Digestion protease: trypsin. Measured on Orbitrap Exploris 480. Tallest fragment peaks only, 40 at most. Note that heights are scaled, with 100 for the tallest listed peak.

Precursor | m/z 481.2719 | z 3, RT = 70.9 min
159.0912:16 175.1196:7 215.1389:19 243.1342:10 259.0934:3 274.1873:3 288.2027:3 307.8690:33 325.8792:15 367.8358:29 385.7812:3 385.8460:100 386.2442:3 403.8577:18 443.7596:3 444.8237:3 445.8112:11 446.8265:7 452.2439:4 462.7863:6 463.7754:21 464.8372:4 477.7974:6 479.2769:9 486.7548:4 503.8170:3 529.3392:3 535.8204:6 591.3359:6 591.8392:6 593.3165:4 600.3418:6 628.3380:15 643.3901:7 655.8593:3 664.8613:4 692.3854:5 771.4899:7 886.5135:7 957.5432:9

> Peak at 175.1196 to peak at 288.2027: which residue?
The spacing comes out at 113.0831. That corresponds to leucine or isoleucine (L/I), residue mass 113.0841.

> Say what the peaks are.
175.1196: y1
288.2027: y2
529.3392: y4
643.3901: y5
771.4899: y6
386.2442: y6 2+
886.5135: y7
443.7596: y7 2+
957.5432: y8
479.2769: y8 2+
535.8204: y9 2+
600.3418: y10 2+
664.8613: y11 2+
243.1342: b2
591.3359: y10-H2O 2+
655.8593: y11-H2O 2+
215.1389: a2
591.8392: y10-H2O 2+ isotope

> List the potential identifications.
1) LEELADKNQLLR	99%

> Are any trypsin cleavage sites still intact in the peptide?
1 missed, following K7.